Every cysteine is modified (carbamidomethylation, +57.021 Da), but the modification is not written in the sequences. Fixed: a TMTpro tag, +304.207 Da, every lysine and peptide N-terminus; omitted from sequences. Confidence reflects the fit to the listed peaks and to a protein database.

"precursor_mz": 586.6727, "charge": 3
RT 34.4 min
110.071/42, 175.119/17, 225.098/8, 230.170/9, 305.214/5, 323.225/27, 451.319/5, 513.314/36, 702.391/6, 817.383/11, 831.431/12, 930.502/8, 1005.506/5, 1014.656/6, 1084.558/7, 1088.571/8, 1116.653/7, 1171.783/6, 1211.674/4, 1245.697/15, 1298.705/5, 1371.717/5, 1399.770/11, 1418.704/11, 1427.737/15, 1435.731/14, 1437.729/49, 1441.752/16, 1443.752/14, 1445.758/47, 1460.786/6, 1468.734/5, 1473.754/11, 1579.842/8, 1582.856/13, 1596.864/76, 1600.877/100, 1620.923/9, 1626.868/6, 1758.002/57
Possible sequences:
#1 SEYKEPGIAR (prob. 90%)
Modifications: only the fixed ones | Formula: C66[13C]14H130N16[15N]4O23 | Mass error: -0.3 ppm | Backbone bonds with an ion: 4 of 9 | Taxon: Rattus norvegicus | Measured neutral mass: 1756.996 Da
Annotated peaks: {"prec": 1758.002, "y(5)": 513.314, "y(1)": 175.119, "b(5)": 1245.697, "b(7)": 1399.770, "b(4)": 1116.653, "intact tag": 305.214}

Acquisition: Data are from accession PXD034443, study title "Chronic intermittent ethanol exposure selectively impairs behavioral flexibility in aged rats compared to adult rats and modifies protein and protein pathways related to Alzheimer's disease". Sample: Rattus norvegicus. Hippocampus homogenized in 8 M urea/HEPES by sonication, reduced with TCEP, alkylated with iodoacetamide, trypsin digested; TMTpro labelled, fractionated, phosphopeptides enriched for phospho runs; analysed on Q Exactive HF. Recorded for this sample: material: hippocampus; time: aged (70 weeks old at start); tmt mix: ethanol gavage and water gavage rats; fraction: 1. Protein digestion was performed with trypsin. The mass spectrometer was Q Exactive HF.